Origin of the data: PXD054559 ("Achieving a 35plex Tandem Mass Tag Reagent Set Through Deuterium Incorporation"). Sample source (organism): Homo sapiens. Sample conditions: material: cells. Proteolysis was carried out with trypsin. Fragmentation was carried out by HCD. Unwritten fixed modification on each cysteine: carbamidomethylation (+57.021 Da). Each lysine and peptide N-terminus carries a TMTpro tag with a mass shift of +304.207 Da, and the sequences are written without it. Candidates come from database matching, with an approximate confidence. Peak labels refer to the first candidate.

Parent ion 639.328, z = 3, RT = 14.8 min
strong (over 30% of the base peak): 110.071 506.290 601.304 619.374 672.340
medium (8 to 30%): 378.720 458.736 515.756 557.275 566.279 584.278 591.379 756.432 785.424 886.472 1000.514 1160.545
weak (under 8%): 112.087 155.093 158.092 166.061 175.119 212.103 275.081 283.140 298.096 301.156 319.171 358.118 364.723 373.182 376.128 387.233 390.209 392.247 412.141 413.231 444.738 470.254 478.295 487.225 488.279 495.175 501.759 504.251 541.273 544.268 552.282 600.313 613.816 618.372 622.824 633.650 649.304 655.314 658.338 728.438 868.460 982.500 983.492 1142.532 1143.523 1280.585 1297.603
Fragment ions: [(175.119, "y1"), (319.171, "y3"), (390.209, "y4"), (504.251, "y5"), (601.304, "y6"), (301.156, "y6(2+)"), (672.340, "y7"), (785.424, "y8"), (886.472, "y9"), (1000.514, "y10"), (1160.545, "y11"), (1297.603, "y12"), (649.304, "y12(2+)"), (392.247, "b1"), (506.290, "b2"), (619.374, "b3"), (756.432, "b4"), (378.720, "b4(2+)"), (458.736, "b5(2+)"), (515.756, "b6(2+)"), (566.279, "b7(2+)"), (622.824, "b8(2+)"), (658.338, "b9(2+)"), (158.092, "y1-NH3"), (373.182, "y4-NH3"), (487.225, "y5-NH3"), (584.278, "y6-NH3"), (655.314, "y7-NH3"), (868.460, "y9-H2O"), (982.500, "y10-H2O"), (983.492, "y10-NH3"), (1142.532, "y11-H2O"), (1143.523, "y11-NH3"), (1280.585, "y12-NH3"), (488.279, "b2-H2O"), (557.275, "b7-H2O(2+)"), (613.816, "b8-H2O(2+)"), (478.295, "a2"), (591.379, "a3"), (728.438, "a4"), (633.650, "precursor-NH3(3+)"), (212.103, "int(PN)"), (275.081, "int(CN)"), (283.140, "int(APN)"), (298.096, "int(HC)"), (358.118, "int(CNT-H2O)"), (376.128, "int(CNT)"), (412.141, "int(HCN)"), (110.071, "imm. H"), (112.087, "imm. R-NH3")]
Proposed sequence: SNIHCNTIAPNAGSR (confidence 99%)
Monoisotopic mass: 1914.9655 Da; Share of listed intensity explained: 92%; Backbone bonds with an ion: 13 of 14; Taxon: Homo sapiens